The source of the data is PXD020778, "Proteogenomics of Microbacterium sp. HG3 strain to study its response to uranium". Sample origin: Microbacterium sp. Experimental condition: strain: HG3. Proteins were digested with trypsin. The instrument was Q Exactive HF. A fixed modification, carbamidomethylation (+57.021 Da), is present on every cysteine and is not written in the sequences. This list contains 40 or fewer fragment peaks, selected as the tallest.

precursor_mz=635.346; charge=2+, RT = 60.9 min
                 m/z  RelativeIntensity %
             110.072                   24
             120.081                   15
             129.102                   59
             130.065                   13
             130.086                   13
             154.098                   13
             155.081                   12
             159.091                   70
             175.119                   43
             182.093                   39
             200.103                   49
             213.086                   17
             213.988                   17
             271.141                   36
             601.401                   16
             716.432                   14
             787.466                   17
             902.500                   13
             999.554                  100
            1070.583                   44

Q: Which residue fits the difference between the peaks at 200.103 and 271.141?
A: The difference is 71.038, which corresponds to alanine (A), residue mass 71.037.

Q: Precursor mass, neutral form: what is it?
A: Mass (neutral) 1268.677 Da, computed as (m/z − 1.00728) × 2.

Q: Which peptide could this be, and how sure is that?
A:
  QAAPDADILSIR (confidence 99%)

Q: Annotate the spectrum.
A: y1 at 175.119, y5 at 601.401, y6 at 716.432, y7 at 787.466, y8 at 902.500, y9 at 999.554, y10 at 1070.583, b2 at 200.103, b3 at 271.141, b2-H2O at 182.093, PD internal at 213.086